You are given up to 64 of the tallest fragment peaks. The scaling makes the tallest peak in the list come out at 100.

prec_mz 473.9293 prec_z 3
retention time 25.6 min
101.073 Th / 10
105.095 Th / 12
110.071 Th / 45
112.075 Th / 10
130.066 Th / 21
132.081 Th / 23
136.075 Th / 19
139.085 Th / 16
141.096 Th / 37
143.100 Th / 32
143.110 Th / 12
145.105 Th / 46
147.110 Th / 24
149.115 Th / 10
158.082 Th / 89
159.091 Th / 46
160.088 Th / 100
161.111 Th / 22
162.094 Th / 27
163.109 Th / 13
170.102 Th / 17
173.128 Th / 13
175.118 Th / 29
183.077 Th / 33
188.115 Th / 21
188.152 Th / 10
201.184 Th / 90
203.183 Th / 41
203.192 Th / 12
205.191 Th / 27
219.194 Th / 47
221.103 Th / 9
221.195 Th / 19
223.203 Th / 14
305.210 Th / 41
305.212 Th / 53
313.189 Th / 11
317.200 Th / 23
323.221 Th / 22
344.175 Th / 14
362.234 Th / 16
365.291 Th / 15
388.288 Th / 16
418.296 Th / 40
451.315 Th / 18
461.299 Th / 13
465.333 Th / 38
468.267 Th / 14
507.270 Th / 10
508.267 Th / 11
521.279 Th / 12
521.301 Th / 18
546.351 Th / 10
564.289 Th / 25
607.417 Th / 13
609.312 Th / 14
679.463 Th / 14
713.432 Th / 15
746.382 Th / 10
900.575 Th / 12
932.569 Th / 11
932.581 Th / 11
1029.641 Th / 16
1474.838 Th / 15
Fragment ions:
* 175.118 = y1+
* 508.267 = y3+
* 609.312 = y4+
* 746.382 = y5+
* 418.296 = b1+
* 546.351 = b2+
* 344.175 = y2-NH3+
* 110.071 = immonium H
* 159.091 = immonium W
* 305.212 = cleaved tag
Proposed peptide: (+304.21)-LQQHTFWR [0.99]
Modifications: an iTRAQ 8-plex tag on the N-terminus | Chemical formula: C59[13C]7H98N19[15N]O15 | Error: -4.6 ppm | Bonds covered: 6 of 7 | Taxon: Mus musculus

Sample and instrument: In terms of species, the sample is from Mus musculus. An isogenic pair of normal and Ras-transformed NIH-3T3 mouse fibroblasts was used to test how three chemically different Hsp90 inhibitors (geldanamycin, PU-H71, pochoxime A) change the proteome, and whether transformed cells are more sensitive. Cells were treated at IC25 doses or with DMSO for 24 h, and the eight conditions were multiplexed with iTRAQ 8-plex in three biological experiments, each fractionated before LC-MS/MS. Sample details: material: cultured fibroblast cells; time: 24 h treatment; medium: DMEM with 10% fetal bovine serum; mixed in run: normal NIH-3T3 and Ras-transformed NIH-3T3 cells treated with vehicle (DMSO), geldanamycin, PU-H71 or pochoxime A. Enzyme: trypsin. Data were collected on TripleTOF 5600.